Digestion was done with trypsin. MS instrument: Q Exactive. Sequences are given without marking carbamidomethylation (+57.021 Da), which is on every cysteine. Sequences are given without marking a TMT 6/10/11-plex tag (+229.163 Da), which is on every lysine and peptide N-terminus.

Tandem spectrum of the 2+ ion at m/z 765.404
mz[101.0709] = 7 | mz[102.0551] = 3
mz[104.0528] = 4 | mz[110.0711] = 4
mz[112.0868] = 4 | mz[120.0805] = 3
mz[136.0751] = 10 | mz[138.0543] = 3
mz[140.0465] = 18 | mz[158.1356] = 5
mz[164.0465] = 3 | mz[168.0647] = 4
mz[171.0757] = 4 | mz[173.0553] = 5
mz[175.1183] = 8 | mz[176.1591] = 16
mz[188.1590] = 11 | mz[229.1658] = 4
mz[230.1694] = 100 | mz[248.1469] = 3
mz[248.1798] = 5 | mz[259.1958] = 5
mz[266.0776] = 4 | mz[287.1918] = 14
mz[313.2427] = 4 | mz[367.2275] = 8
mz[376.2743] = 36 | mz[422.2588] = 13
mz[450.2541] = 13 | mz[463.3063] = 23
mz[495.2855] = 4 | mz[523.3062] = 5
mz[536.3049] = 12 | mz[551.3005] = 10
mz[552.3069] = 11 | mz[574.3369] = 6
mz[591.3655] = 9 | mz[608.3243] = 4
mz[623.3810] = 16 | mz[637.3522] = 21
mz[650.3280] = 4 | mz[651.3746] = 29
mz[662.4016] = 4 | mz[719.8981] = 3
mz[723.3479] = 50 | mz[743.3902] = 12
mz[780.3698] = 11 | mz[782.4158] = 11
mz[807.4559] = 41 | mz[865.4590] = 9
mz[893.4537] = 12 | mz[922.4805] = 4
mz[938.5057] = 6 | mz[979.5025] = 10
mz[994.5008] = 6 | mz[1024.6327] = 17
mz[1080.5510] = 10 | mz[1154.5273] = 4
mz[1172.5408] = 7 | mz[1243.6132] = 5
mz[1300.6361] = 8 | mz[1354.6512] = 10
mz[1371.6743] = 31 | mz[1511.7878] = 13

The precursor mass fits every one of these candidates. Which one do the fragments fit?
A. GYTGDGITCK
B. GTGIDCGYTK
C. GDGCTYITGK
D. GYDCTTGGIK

GYTGDGITCK, listed as A. Matching the b and y ions to the spectrum gives 17 for A, 4 for B, 4 for C and 6 for D.

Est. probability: 0.99
Annotation:
- Imm-Y, 136.0751
- tag ion, 230.1694
- a1+, 259.1958
- b1+, 287.1918
- y1+, 376.2743
- a2+, 422.2588
- b2+, 450.2541
- a3+, 523.3062
- y2+, 536.3049
- b3+, 551.3005
- b4+, 608.3243
- y3+, 637.3522
- b5+, 723.3479
- b6+, 780.3698
- y5+, 807.4559
- a7+, 865.4590
- b7+, 893.4537
- y6+, 922.4805
- y7+, 979.5025
- b8+, 994.5008
- y8+, 1080.5510
- b9+, 1154.5273
- y9+, 1243.6132